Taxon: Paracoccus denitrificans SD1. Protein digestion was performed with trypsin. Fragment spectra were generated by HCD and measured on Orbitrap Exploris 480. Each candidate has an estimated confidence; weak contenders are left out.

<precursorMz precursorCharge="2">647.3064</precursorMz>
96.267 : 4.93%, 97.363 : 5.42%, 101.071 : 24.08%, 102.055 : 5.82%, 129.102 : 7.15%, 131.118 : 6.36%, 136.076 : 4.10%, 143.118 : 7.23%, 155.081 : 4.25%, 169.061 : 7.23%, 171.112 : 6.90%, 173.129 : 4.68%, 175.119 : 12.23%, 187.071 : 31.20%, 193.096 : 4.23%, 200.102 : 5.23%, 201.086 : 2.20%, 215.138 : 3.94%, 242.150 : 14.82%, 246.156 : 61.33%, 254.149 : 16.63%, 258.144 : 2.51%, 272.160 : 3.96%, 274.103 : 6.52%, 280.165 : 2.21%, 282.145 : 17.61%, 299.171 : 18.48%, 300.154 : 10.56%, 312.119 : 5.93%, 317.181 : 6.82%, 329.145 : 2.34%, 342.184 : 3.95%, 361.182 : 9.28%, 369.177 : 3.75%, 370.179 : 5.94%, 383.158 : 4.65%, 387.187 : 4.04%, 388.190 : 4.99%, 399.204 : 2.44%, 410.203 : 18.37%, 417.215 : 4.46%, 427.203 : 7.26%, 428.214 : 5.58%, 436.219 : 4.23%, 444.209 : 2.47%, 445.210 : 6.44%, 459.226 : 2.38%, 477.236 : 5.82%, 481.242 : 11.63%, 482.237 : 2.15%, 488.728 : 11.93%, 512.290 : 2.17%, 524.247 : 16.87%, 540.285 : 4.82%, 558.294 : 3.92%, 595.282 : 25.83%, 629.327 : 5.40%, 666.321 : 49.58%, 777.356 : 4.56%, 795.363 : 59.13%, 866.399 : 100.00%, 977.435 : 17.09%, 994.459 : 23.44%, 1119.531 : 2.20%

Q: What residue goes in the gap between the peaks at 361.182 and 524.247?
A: Taking the difference yields 163.065, in agreement with tyrosine (Y), residue mass 163.063.

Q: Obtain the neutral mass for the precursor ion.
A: 1292.598 Da, from (m/z − 1.00728) × 2.

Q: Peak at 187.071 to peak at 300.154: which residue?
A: The two peaks differ by 113.083; this matches leucine or isoleucine (L/I), residue mass 113.084.

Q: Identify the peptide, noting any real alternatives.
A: EGLQAEAAYDAR (almost certain)

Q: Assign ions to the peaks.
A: 175.119 y1, 246.156 y2, 361.182 y3, 524.247 y4, 595.282 y5, 666.321 y6, 795.363 y7, 866.399 y8, 994.459 y9, 187.071 b2, 300.154 b3, 428.214 b4, 777.356 y7-H2O, 977.435 y9-NH3, 488.728 y9-H2O²⁺, 169.061 b2-H2O, 282.145 b3-H2O, 410.203 b4-H2O, 481.242 b5-H2O, 102.055 a1, 272.160 a3, 143.118 int(GL-CO), 171.112 int(GL), 200.102 int(QA), 201.086 int(AE), 242.150 int(LQ), 299.171 int(GLQ), 329.145 int(QAE), 101.071 imm. Q, 136.076 imm. Y

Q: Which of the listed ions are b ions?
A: b2, b3 and b4.